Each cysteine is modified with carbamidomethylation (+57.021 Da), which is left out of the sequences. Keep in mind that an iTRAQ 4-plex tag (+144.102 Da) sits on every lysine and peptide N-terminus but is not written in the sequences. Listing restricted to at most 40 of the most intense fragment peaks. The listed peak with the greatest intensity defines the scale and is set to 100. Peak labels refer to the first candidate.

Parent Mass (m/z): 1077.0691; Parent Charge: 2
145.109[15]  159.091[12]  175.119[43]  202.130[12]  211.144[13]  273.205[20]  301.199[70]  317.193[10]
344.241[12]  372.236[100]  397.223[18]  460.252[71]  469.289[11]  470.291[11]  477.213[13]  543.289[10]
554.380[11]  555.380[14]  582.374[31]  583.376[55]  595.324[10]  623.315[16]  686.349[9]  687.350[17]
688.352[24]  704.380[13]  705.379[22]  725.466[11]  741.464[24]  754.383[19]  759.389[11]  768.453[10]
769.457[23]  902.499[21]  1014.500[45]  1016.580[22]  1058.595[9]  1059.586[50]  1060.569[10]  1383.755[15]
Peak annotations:
145.109 whole tag
175.119 y1
317.193 y3
460.252 b3
543.289 y5
595.324 a4
623.315 b4
754.383 y7
1014.500 y9
1383.755 y11
Putative peptide: LSDYFPKPYPNPEAAR - 99%
Modified residues: only the fixed ones; Formula: C95[13C]6H149N23[15N]2O27; Cleavages seen: 8 of 15; Source protein: Cytochrome c1, heme protein, mitochondrial (Cyc1, Q9D0M3); Residues: 171-186; Organism: Mus musculus; Precursor neutral mass: 2152.124 Da

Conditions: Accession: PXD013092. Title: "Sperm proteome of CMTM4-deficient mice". Material from Mus musculus was analysed. Sample conditions: material: sperm; itraq mix: Cmtm4 knockout and wild type. Digestion was done with trypsin. Analysis was carried out on Q Exactive.